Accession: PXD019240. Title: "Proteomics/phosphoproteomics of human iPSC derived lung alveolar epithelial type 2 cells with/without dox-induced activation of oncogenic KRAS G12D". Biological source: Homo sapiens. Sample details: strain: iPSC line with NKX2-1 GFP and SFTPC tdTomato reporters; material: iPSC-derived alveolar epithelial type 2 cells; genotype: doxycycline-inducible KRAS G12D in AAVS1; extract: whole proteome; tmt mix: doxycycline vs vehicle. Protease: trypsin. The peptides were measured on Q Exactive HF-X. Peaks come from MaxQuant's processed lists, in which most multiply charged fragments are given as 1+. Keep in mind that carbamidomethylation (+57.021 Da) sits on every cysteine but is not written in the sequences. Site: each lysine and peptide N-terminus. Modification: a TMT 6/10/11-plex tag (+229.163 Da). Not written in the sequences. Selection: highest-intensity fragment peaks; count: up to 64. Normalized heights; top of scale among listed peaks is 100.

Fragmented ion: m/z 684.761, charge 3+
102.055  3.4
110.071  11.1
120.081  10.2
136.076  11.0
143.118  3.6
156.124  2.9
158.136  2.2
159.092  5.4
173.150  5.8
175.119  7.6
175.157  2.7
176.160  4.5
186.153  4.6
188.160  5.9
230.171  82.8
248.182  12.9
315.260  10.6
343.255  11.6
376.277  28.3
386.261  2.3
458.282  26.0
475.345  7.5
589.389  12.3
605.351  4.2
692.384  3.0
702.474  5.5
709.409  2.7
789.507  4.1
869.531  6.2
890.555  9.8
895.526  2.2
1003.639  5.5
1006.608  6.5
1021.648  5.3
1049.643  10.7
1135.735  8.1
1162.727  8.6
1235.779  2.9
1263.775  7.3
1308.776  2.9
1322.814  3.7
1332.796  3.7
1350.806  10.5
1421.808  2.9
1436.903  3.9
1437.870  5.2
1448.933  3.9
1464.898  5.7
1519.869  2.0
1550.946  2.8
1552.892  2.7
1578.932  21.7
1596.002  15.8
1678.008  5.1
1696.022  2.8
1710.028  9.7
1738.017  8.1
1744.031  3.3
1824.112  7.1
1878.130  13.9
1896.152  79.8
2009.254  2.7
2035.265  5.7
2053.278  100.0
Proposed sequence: IDFSKLTSLNVK
Confidence in the match: 99%
Cleavages seen: 11 of 11
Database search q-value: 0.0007
Peaks accounted for: {"376.277": "y1 +K", "475.345": "y2 +V", "589.389": "y3 +N", "702.474": "y4 +L", "789.507": "y5 +S", "890.555": "y6 +T", "1003.639": "y7 +L", "1710.028": "y11", "343.255": "b1 +I", "458.282": "b2 +D", "605.351": "b3 +F", "692.384": "b4 +S", "1049.643": "b5 +K", "1162.727": "b6 +L", "1263.775": "b7 +T", "1350.806": "b8 +S", "1332.796": "b8-18", "315.260": "a1", "1021.648": "a5", "1235.779": "a7", "1322.814": "a8", "120.081": "imm F", "230.171": "whole tag"}